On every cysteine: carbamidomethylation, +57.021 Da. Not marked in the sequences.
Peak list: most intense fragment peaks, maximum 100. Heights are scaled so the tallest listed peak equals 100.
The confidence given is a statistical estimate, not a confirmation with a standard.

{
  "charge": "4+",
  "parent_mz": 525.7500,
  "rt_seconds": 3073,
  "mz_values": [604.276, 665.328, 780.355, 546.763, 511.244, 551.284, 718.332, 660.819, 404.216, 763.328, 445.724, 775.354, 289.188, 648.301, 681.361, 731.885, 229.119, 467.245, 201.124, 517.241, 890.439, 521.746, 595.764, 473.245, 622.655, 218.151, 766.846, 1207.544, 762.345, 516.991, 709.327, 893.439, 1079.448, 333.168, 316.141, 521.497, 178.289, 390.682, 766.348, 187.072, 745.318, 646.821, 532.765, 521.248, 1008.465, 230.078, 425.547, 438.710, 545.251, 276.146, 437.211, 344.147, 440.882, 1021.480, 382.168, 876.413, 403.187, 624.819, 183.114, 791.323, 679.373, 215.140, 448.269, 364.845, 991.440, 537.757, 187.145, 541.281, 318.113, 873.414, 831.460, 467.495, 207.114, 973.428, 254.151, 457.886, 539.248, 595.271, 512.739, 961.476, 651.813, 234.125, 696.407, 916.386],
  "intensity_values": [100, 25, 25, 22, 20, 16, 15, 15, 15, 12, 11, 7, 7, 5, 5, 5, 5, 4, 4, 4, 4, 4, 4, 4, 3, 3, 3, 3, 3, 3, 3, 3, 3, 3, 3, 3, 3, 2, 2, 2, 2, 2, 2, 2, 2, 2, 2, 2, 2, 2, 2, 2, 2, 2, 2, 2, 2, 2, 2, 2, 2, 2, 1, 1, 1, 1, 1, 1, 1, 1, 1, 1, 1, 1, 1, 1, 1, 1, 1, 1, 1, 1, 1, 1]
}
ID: KYRPETDMADLDNFDAAK [high, 99%]
Mods: none
Formula: C90H138N24O32S
Explained intensity: 85%
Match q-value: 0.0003
Source protein: Lysine--tRNA ligase, heat inducible (lysU, P0A8N6)
Residues: 335-352
Order not fixed by the main ion series: K1-R3, P4-D7, A17-K18
Annotation: 218.151 -> y2; 289.188 -> y3; 404.216 -> y4; 551.284 -> y5; 276.146 -> y5^2; 665.328 -> y6; 333.168 -> y6^2; 780.355 -> y7; 390.682 -> y7^2; 893.439 -> y8; 1008.465 -> y9; 448.269 -> b3; 890.439 -> b7; 445.724 -> b7^2; 1021.480 -> b8; 511.244 -> b8^2; 546.763 -> b9^2; 364.845 -> b9^3; 1207.544 -> b10; 604.276 -> b10^2; 403.187 -> b10^3; 660.819 -> b11^2; 440.882 -> b11^3; 718.332 -> b12^2; 775.354 -> b13^2; 517.241 -> b13^3; 201.124 -> y2-NH3; 648.301 -> y6-NH3; 762.345 -> y7-H2O; 763.328 -> y7-NH3; 382.168 -> y7-NH3^2; 876.413 -> y8-NH3; 438.710 -> y8-NH3^2; 991.440 -> y9-NH3; 873.414 -> b7-NH3; 437.211 -> b7-NH3^2; 537.757 -> b9-H2O^2; 595.271 -> b10-H2O^2; 595.764 -> b10-NH3^2; 651.813 -> b11-H2O^2; 709.327 -> b12-H2O^2; 766.348 -> b13-H2O^2; 766.846 -> b13-NH3^2; 521.248 -> p-H2O^4; 521.497 -> p-NH3^4; 187.072 -> AD internal; 229.119 -> DL internal; 230.078 -> DN internal; 318.113 -> DMA internal; 344.147 -> DLD internal; 521.746 -> p-NH3^4+i

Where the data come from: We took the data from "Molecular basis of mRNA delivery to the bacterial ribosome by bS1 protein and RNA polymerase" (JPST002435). Organism: Escherichia coli. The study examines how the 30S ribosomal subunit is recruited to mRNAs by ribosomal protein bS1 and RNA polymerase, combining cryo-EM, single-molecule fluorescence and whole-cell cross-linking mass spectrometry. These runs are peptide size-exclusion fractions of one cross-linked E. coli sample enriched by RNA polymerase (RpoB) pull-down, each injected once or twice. Sample conditions: fraction: peptide SEC fraction 10. The protease here was trypsin. Spectra from Orbitrap Fusion Lumos, fragmentation method HCD.